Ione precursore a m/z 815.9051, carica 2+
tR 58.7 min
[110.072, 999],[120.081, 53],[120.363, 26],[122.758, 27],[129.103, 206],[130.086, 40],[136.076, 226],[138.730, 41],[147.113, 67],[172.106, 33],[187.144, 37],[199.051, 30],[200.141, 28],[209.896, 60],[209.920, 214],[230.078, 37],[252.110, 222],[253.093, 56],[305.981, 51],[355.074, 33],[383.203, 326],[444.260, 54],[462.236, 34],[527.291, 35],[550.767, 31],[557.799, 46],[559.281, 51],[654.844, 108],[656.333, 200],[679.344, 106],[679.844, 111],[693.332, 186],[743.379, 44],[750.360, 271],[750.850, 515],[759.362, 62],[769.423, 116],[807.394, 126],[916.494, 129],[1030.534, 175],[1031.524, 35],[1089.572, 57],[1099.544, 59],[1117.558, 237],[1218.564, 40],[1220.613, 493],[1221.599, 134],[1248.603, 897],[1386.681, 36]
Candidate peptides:
#1 IQREEIFNSMHNL, probability 0.99
Mods: none
Share of listed intensity explained: 73%
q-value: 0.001
Taxon: Clostridioides difficile
Residues whose order the peaks leave open: Q2-E4
Peak identities: {"immonium H": 110.072, "immonium F": 120.081, "internal HN": 252.110, "y3+": 383.203, "internal IFNS": 462.236, "b4+": 527.291, "b9-NH3++": 550.767, "b9++": 559.281, "b5+": 656.333, "b11++": 693.332, "b12++": 750.360, "y12-NH3++": 750.850, "y12++": 759.362, "b6+": 769.423, "prec-NH3++": 807.394, "b7+": 916.494, "b8+": 1030.534, "a9+": 1089.572, "b9-H2O+": 1099.544, "b9+": 1117.558, "a10+": 1220.613, "b10+": 1248.603}

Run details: The biological source of the sample is Clostridioides difficile 630. Conditions of this sample: strain: 630; material: spores; extract: total spore proteins, urea 8 M. Proteins were digested with trypsin. Fragmentation was carried out by HCD, with Q Exactive HF as the instrument.